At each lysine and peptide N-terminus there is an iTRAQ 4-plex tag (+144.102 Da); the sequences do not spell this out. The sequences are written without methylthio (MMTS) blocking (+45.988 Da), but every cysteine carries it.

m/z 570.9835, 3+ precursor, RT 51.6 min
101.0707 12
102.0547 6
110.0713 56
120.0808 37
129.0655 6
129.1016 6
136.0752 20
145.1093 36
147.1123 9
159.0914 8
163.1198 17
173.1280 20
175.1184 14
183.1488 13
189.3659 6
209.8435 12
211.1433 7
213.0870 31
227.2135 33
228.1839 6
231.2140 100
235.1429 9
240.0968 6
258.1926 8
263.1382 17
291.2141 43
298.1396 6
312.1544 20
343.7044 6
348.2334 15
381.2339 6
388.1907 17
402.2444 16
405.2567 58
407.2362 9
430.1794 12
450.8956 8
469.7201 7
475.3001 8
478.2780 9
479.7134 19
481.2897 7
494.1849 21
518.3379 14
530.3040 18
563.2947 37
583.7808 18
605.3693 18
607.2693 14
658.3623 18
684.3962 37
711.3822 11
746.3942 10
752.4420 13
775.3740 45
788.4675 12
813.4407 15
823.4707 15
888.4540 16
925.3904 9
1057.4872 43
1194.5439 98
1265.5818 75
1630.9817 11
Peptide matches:
* LASM[+15.9949]PDIAFSIGGK	very high, 99%
Molecular formula: C71[13C]6H127N17[15N]2O22S
Theoretical neutral mass: 1709.9266 Da
Backbone bonds with an ion: 10 of 13
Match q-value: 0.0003
Assigned peaks: immonium F = 120.0808, whole tag = 145.1093, b1 = 258.1926, y1 = 291.2141, y2 = 348.2334, y3 = 405.2567, y4 = 518.3379, b4 = 563.2947, y5 = 605.3693, y6 = 752.4420, b6 = 775.3740, y7 = 823.4707, b7 = 888.4540

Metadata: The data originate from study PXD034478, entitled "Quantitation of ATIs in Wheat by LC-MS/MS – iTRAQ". Organisms in this study: Triticum aestivum and Triticum turgidum subsp. durum. Sample details: material: wholemeal flour (grain); extract: total extractable protein (50% 1-propanol, Tris-HCl, DTT), tryptic peptides; itraq mix: control cultivar (114, 116) and ATI-silenced line (115, 117). The proteins were cleaved with trypsin. Analysis was carried out on Q Exactive HF.